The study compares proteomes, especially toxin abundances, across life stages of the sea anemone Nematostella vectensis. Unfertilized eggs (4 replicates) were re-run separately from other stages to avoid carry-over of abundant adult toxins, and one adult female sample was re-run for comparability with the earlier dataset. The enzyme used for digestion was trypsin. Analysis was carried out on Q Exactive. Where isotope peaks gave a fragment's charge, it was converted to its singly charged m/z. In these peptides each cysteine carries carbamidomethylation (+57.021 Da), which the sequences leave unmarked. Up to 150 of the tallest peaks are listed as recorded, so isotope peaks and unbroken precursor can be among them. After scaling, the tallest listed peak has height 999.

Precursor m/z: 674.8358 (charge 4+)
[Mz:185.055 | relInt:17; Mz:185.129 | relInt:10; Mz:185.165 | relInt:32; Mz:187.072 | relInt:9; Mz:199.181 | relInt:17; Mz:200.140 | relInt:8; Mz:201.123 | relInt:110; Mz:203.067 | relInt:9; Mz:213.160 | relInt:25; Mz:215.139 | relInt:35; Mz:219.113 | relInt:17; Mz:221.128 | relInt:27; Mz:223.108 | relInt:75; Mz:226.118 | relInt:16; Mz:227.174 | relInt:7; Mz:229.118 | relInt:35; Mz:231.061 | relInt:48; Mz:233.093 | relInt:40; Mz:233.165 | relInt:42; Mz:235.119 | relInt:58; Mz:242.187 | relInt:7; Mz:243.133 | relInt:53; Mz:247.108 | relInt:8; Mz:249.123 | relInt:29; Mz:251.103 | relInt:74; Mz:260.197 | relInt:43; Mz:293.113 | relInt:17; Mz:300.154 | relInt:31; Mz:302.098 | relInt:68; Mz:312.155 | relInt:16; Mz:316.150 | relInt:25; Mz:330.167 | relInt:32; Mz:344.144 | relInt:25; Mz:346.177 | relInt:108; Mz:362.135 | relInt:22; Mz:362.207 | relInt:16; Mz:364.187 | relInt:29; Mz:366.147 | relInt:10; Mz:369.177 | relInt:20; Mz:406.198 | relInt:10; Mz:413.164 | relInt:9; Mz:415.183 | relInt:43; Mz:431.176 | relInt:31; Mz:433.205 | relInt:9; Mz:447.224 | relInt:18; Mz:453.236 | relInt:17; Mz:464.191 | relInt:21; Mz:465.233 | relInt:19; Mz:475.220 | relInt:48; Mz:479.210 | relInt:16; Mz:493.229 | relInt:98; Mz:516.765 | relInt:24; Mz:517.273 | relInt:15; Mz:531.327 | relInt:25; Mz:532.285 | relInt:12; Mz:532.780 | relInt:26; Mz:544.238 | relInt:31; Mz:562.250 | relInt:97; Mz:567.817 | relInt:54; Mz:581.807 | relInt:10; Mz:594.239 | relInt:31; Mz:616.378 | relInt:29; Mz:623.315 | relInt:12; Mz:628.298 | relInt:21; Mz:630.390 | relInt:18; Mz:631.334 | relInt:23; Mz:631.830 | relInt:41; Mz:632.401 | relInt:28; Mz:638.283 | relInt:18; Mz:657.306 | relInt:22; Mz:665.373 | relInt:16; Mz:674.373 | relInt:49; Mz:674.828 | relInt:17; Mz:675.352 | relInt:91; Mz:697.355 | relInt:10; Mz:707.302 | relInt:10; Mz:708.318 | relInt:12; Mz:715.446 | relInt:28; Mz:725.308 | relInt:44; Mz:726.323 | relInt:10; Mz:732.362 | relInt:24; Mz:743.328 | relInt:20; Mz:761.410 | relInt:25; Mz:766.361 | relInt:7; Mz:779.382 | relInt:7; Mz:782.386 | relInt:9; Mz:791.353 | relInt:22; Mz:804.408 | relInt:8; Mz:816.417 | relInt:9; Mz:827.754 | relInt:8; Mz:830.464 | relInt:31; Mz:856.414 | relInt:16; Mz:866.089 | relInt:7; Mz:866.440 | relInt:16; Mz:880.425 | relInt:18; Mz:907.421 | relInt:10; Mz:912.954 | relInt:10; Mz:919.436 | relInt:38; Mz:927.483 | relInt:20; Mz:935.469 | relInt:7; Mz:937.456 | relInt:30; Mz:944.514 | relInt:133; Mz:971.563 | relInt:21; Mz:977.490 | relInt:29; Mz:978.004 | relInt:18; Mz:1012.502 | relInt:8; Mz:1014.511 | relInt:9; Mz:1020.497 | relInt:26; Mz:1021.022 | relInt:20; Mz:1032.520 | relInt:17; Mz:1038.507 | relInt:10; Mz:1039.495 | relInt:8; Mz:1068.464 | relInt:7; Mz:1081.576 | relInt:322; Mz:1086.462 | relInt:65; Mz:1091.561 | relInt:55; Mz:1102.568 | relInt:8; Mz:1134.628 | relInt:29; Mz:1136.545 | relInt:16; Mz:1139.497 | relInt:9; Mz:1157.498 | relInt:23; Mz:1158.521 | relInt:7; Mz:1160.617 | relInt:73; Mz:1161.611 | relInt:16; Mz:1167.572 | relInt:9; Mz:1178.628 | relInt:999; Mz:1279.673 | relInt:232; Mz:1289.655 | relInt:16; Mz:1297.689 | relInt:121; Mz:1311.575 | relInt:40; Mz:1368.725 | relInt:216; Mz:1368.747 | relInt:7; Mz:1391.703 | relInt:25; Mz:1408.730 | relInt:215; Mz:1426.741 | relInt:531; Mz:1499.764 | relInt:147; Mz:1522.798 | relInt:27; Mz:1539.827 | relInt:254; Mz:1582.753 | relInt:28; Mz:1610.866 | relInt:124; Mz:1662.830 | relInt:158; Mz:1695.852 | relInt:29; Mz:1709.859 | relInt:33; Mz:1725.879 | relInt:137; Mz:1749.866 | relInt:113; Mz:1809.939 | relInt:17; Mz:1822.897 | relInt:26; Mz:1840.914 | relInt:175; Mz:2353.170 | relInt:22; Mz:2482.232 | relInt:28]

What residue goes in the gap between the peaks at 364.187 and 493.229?
The difference is 129.042, which corresponds to glutamate (E), residue mass 129.043.

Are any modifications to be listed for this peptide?
No, there is none to report.

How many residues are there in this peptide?
Residues: 23.

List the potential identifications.
YSLEYSLDDAIFTPHNDVNNKLK
Confidence: 99%
Competing matches: none

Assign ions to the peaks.
y2 (260.20), y5 (616.38), y6 (715.45), y8 (944.51), y9 (1081.58), y10 (1178.63), y11 (1279.67), y12 (1426.74), y13 (1539.83), y14 (1610.87), y15 (1725.88), y16 (1840.91), y18²⁺ (1021.02), b2 (251.10), b3 (364.19), b4 (493.23), b6 (743.33), b7 (856.41), b9 (1086.46), b10 (1157.50), y2-H2O (242.19), y8-NH3 (927.48), y9-H2O²⁺ (532.29), y9-NH3²⁺ (532.78), y10-H2O (1160.62), y11-H2O²⁺ (631.33), y11-NH3²⁺ (631.83), y12-H2O (1408.73), y13-NH3 (1522.80), y13-H2O²⁺ (761.41), y16-H2O (1822.90), y18-NH3²⁺ (1012.50), b2-H2O (233.09), b3-H2O (346.18), b4-H2O (475.22), b5-H2O (638.28), b6-H2O (725.31), b10-H2O (1139.50), a2 (223.11), a4 (465.23), AI internal (185.13), DA internal (187.07), SL internal (201.12), DD-CO internal (203.07), LE-CO internal (215.14), FT-CO internal (221.13), LD internal (229.12), DD internal (231.06), PH internal (235.12), LE internal (243.13), FT internal (249.12), EY internal (293.11), DAI internal (300.15), DDA internal (302.10), SLE-H2O internal (312.16), SLD internal (316.15), SLE internal (330.17), LDD internal (344.14), IFT internal (362.21), LEY internal (406.20), LDDA internal (415.18), SLDD internal (431.18), DAIF internal (447.22), PHND internal (464.19), YSLD internal (479.21), y10-H2O 13C (1161.61)

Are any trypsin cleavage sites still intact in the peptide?
Count: 1. Location: after K21.

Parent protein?
Uncharacterized protein (NEMVEDRAFT_v1g247592, A7SV43), residues 412 to 434 (other genes whose proteins hold it: 1).

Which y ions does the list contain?
y2, y5, y6, y8, y9, y10, y11, y12, y13, y14, y15, y16 and y18.

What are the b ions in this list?
b2, b3, b4, b6, b7, b9 and b10.